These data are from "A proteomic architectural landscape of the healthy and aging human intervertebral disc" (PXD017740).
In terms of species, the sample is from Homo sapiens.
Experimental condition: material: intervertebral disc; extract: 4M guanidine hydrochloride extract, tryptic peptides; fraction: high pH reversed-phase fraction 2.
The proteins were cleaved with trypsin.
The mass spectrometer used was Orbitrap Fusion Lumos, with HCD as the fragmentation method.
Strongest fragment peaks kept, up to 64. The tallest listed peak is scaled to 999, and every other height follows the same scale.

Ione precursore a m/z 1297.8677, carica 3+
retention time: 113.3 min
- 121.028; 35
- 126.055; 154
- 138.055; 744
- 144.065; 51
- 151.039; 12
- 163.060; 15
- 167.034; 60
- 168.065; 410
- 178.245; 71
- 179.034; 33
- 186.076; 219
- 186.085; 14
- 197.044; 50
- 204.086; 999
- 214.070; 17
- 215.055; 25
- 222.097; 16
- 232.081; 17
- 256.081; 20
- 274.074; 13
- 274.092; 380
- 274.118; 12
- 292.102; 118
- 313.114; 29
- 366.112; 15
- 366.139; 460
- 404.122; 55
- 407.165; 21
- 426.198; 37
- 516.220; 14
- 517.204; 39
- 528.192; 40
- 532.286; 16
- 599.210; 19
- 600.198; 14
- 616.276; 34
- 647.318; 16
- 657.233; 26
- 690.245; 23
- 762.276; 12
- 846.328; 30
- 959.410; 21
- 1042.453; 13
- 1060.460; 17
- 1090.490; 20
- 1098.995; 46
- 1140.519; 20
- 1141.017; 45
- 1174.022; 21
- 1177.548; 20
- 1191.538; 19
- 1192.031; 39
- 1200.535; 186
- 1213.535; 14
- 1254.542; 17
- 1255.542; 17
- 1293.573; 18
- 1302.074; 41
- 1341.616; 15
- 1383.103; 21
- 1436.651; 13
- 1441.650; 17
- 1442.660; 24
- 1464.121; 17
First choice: DQC(+57.02)IVDDITYNVNDTFHK, glycosylated (about 1695 Da of glycan, composition uncertain) [highly likely, 90%]
Matched peaks: 138.055 ox HexNAc fragment; 144.065 ox HexNAc fragment; 168.065 ox HexNAc-2H2O; 186.076 ox HexNAc-H2O; 204.086 ox HexNAc; 274.092 ox NeuAc-H2O; 292.102 ox NeuAc; 366.139 ox HexHexNAc; 404.122 b3; 517.204 b4; 528.192 ox Hex2HexNAc; 532.286 y4; 616.276 b5; 647.318 y5; 657.233 ox HexHexNAcNeuAc; 846.328 b7; 959.410 b8; 1042.453 b9-18; 1060.460 b9; 1098.995 Y0(2+); 1200.535 Y1(2+); 1302.074 Y2(2+); 1383.103 Y3(2+); 1436.651 b12; 1464.121 Y4(2+)